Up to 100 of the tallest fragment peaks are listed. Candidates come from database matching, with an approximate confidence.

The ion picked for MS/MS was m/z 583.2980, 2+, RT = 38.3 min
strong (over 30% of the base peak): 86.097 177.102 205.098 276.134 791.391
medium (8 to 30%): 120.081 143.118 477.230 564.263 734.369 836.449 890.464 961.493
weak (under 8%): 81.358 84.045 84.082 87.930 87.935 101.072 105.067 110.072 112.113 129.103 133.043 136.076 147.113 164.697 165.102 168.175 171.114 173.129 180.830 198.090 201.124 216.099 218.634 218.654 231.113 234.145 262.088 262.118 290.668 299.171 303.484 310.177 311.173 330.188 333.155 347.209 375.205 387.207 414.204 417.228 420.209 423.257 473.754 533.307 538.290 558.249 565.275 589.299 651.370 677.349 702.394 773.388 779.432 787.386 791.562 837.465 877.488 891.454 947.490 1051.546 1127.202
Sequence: GFAVGGLSGGESK - 0.99
Calculated mass: 1164.5775 Da; Share of listed intensity explained: 74%; Bond coverage: 10 of 12; Protein: Queuine tRNA-ribosyltransferase catalytic subunit (Tgt, Q9VPY8)
Fragment annotation: 84.045 -> immonium E-H2O; 84.082 -> immonium K-NH3; 86.097 -> immonium L/I; 120.081 -> immonium F; 129.103 -> y1-H2O; 143.118 -> internal AV-CO; 147.113 -> y1; 171.114 -> internal AV; 173.129 -> internal LS-CO; 177.102 -> a2; 201.124 -> internal LS; 205.098 -> b2; 234.145 -> y2; 276.134 -> b3; 347.209 -> a4; 375.205 -> b4; 420.209 -> y4; 477.230 -> y5; 564.263 -> y6; 677.349 -> y7; 734.369 -> y8; 773.388 -> y9-H2O; 791.391 -> y9; 890.464 -> y10; 961.493 -> y11

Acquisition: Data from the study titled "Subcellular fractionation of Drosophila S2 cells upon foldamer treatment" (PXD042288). The sample analysed here came from Drosophila melanogaster. The study examines how synthetic foldamers that mimic double-stranded DNA affect the chromatin-bound proteome, with a focus on interference with the origin recognition complex. Drosophila cells were grown with 10 µM foldamer or without foldamer for 48 h, then separated into subcellular fractions for proteomic comparison. Recorded for this sample: material: cultured cells; medium: Schneider's Drosophila medium; time: 48 h. Proteolytic enzyme: trypsin. MS2 spectra: HCD, acquired on Q Exactive HF.